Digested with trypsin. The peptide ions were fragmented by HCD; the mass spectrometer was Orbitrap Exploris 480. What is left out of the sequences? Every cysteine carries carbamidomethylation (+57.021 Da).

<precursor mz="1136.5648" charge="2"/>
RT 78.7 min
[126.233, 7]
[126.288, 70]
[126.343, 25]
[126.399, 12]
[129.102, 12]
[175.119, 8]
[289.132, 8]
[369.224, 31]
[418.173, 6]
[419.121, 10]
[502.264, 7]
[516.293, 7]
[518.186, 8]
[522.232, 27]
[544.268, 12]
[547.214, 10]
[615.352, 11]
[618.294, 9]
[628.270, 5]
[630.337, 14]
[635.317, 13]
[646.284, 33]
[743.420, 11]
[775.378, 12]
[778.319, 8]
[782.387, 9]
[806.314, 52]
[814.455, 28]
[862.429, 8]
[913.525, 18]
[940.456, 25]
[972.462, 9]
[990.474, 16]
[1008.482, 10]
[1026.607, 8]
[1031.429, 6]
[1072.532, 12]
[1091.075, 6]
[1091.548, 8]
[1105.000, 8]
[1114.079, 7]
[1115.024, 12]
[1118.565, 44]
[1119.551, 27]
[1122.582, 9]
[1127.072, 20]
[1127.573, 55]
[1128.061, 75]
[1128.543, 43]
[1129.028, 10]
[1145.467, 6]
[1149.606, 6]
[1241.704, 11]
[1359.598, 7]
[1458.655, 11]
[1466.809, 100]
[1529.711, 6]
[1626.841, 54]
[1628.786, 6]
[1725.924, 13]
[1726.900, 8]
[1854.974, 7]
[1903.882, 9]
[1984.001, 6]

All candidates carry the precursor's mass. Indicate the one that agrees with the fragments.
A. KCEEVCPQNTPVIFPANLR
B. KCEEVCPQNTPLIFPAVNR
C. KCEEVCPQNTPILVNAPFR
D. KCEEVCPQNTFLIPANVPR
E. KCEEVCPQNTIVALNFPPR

E (KCEEVCPQNTIVALNFPPR).

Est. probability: 0.99
Interpreted peaks: y_1 (175.12); b_2 (289.13); y_3 (369.22); b_3 (418.17); internal-CEE (419.12); y_4 (516.29); b_4 (547.21); a_5 (618.29); b_5-H2O (628.27); y_5 (630.34); b_5 (646.28); y_6 (743.42); a_6 (778.32); b_6 (806.31); y_7 (814.46); y_8 (913.53); y_9 (1026.61); b_8 (1031.43); y_18++ (1072.53); precursor-H2O++ (1127.57); precursor-NH3++ (1128.06); b_9 (1145.47); y_11 (1241.70); b_11 (1359.60); b_12 (1458.66); y_13 (1466.81); b_13 (1529.71); y_14 (1626.84); y_15 (1725.92); y_16 (1854.97); b_16 (1903.88); y_17 (1984.00)